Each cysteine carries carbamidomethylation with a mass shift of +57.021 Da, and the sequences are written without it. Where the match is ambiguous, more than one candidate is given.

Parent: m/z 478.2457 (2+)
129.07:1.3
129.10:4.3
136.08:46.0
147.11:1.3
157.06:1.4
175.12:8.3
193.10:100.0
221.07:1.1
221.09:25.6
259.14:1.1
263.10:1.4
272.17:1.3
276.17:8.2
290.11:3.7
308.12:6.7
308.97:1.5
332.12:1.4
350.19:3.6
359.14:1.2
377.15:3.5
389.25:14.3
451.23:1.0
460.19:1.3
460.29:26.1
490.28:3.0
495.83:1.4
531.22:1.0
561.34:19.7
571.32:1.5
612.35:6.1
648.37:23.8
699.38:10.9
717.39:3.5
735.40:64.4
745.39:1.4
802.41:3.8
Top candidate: GYSSTAITR [99%]
Modifications: none
Calculated monoisotopic mass: 954.4771 Da
Precursor error: -0.2 ppm
Backbone bonds with an ion: 7 of 8
Protein match: Lysosomal alpha-glucosidase (GAA, P10253)
Residues: 377-385
Assignments:
129.07:1.3 unknown
129.10:4.3 unknown
136.08:46.0 Imm-Y
147.11:1.3 unknown
157.06:1.4 unknown
175.12:8.3 y1
193.10:100.0 a2
221.07:1.1 unknown
221.09:25.6 b2
259.14:1.1 y2-NH3
263.10:1.4 unknown
272.17:1.3 y5-H2O^2
276.17:8.2 y2
290.11:3.7 b3-H2O
308.12:6.7 b3
308.97:1.5 unknown
332.12:1.4 unknown
350.19:3.6 unknown
359.14:1.2 unknown
377.15:3.5 b4-H2O
389.25:14.3 y3
451.23:1.0 unknown
460.19:1.3 unknown
460.29:26.1 y4
490.28:3.0 unknown
495.83:1.4 unknown
531.22:1.0 unknown
561.34:19.7 y5
571.32:1.5 unknown
612.35:6.1 unknown
648.37:23.8 y6
699.38:10.9 unknown
717.39:3.5 y7-H2O
735.40:64.4 y7
745.39:1.4 unknown
802.41:3.8 unknown

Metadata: The material is from Homo sapiens. Fragmented using HCD.